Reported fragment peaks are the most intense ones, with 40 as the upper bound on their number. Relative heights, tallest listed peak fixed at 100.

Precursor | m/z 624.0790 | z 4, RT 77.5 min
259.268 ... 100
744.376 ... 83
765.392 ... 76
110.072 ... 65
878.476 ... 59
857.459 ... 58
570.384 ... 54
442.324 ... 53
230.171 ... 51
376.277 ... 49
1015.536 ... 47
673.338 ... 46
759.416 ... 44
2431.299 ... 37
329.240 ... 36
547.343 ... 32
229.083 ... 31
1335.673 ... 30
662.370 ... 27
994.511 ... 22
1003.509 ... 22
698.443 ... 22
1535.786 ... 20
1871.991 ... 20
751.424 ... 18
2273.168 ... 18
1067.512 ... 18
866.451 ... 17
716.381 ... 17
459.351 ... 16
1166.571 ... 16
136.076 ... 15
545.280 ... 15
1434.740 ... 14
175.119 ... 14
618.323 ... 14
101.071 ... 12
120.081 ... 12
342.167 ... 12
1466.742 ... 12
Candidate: (tmt)-VLQQPNC(cam)LEVTISPNGNK(tmt), carrying an aluminium ion in place of three protons (+23.958 Da) at an undetermined site
Assignment confidence: probable, 90%
Alternatives: none found
Measured neutral mass: 2492.287 Da
Annotated peaks:
imm. Q	101.07
intact tag	230.17
b(1)	329.24
y(1)	376.28
b(2)	442.32
y(3)	547.34
b(3)	570.38
b(4)	698.44
b(11)	1535.79

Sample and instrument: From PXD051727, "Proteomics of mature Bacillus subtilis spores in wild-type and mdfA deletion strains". The sample under study is from Bacillus subtilis PY79. Recorded for this sample: strain: PY79; material: mature spores; extract: high pH reversed-phase peptide fraction; fraction: 3. The sample was digested using trypsin. Instrument | Orbitrap Fusion.